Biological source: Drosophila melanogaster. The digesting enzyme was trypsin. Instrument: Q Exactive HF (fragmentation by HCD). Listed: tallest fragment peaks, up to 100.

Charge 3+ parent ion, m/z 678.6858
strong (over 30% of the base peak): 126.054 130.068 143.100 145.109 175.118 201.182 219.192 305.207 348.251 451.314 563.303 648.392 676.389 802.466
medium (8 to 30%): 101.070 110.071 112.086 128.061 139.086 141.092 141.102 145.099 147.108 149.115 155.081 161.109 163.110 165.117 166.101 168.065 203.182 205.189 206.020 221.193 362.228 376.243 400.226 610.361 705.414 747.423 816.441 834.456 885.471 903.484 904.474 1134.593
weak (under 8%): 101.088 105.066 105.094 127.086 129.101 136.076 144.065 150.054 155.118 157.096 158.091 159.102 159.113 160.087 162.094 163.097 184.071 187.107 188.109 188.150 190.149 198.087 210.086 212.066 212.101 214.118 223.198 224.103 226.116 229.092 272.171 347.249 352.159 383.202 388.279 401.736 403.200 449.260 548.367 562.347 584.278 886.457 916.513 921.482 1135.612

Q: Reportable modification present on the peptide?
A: Modified: yes (an iTRAQ 8-plex tag on the N-terminus, phosphorylation on S12 and an iTRAQ 8-plex tag on K14).

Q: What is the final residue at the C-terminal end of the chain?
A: Lysine, written K.

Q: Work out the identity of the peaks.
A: Imm-Q 101.070; intact tag 305.207; b1 362.228; y5-H3PO4++ 401.736; b2 449.260; y1 451.314; y2-NH3 562.347; b3 563.303; y3-H3PO4 648.392; b4 676.389; y4-H3PO4 705.414; b5 747.423; y5-H3PO4 802.466; b6-H2O 816.441; b6 834.456; b7-H2O 903.484; y6-H3PO4 916.513; b7 921.482; b9 1134.593

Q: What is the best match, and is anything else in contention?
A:
1. [+304.2054]-GSNIASSVNPGS[+79.9663]QK[+304.2054], near certain